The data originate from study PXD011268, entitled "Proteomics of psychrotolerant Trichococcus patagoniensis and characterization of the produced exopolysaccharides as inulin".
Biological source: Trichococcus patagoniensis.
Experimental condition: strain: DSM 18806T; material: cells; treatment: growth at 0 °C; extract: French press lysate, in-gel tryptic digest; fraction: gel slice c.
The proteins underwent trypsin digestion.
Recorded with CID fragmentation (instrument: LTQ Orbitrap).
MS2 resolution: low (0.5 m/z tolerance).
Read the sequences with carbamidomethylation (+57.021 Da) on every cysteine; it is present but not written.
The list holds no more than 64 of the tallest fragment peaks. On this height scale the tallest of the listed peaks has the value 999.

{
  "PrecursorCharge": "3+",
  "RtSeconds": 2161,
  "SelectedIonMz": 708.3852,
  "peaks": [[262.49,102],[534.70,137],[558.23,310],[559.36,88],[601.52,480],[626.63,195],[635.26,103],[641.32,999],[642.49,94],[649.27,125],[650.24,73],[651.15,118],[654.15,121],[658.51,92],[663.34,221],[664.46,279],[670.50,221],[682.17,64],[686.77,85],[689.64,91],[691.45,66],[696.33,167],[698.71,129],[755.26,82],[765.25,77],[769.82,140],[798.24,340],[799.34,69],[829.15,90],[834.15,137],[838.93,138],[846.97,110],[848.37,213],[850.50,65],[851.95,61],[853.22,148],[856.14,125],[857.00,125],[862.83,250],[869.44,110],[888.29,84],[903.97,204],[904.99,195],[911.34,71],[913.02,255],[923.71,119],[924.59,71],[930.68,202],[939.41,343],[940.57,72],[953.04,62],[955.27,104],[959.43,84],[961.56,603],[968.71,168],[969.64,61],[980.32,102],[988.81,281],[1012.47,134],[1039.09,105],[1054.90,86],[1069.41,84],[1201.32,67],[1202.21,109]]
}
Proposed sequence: GGSPSAKDRVLGSIFGYNAVK - 99%
Elemental formula: C94H151N27O29
Calculated monoisotopic mass: 2122.1171 Da
Precursor mass error: +7.8 ppm
Matched intensity: 44%
Bond coverage: 14 of 20
Measured neutral mass: 2122.134 Da
Order not shown by the fragments: D8-L11, G12-S13, N18-A19, V20-K21
Fragment matches: 651.15 y6, 798.24 y7, 911.34 y8, 769.82 y14++, 834.15 y15++, 869.44 y16++, 913.02 y17++, 961.56 y18++, 641.32 y18+++, 670.50 y19+++, 689.64 y20+++, 534.70 b11++, 663.34 b14++, 765.25 b16++, 846.97 b17++, 939.41 b19++, 682.17 b8-H2O, 930.68 b19-H2O++, 903.97 b18++ or y17-H2O++, 799.34 y7 13C